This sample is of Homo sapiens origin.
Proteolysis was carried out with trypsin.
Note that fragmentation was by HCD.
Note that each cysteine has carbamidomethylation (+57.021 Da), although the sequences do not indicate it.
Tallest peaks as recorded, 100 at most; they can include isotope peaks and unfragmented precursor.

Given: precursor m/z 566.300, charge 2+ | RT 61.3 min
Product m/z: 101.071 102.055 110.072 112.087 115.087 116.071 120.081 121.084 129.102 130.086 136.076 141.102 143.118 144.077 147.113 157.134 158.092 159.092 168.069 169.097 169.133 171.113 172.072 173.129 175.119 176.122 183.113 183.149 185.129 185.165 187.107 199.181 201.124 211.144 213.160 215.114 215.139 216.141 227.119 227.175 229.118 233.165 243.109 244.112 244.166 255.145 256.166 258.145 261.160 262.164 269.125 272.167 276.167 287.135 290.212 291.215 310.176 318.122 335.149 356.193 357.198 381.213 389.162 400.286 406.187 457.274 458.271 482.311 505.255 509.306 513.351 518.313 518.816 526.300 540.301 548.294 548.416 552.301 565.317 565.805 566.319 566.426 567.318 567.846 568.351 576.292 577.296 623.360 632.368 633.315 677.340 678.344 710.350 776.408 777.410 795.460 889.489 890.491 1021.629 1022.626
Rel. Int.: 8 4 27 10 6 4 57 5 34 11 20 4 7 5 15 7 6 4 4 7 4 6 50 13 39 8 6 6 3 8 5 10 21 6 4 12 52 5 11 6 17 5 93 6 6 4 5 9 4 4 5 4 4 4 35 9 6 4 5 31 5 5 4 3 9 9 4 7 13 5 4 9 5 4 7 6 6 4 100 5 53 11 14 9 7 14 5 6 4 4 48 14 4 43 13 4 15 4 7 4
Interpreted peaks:
243.109,b3
172.072,b2
677.340,y6
776.408,y7
175.119,y1
356.193,b4
889.489,y8
576.292,y5
678.344,y6 13C
777.410,y7 13C
505.255,y4
215.114,a3
112.087,immonium R-NH3
406.187,y3
176.122,y1 13C
244.112,b3 13C
158.092,y1-NH3
256.166,int(AAL)
335.149,y2
144.077,a2
577.296,y5 13C
357.198,b4 13C
389.162,y3-NH3
318.122,y2-NH3
890.491,y8 13C
Best candidate: (carb)-GAALVTAVACR
Est. probability: 0.99
Mods: carbamylation on the N-terminus; Calculated monoisotopic mass: 1130.5866 Da; Protein: Hexokinase-3 (HK3, P52790); Species: Homo sapiens